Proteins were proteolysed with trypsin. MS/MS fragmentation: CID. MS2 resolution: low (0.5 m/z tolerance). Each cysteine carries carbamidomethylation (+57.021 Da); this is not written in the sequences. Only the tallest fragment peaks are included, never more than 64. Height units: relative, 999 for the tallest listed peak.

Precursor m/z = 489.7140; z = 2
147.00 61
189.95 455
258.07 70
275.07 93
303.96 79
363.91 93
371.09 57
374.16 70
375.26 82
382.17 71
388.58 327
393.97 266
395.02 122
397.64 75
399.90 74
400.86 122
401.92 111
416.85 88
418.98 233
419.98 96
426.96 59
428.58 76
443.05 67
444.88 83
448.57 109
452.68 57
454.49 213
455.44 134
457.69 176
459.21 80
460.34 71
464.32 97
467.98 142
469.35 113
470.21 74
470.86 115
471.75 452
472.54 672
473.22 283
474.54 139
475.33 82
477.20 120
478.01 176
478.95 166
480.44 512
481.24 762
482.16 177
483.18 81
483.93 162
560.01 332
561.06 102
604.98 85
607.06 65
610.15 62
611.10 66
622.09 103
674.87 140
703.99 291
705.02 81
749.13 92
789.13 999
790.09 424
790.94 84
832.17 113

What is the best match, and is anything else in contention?
(ac)-M(ox)NDADVQK [0.99]

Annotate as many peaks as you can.
y1: 147.00
b1: 189.95
y2-NH3: 258.07
y2: 275.07
b2: 303.96
y3: 374.16
b3-H2O: 400.86
b3: 418.98
prec-H2O(2+): 480.44
y5: 560.01
y5+i: 561.06
b5: 604.98
b6: 703.99
b6+i: 705.02
y7: 789.13
y7+i: 790.09
b7: 832.17

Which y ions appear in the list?
y1, y2, y3, y5 and y7.

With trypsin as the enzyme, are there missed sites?
Missed sites: 0.

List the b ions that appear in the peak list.
b1, b2, b3, b5, b6 and b7.

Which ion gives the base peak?
That peak, m/z 789.13, is y7: the last 7 residues (NDADVQK), charge 1+.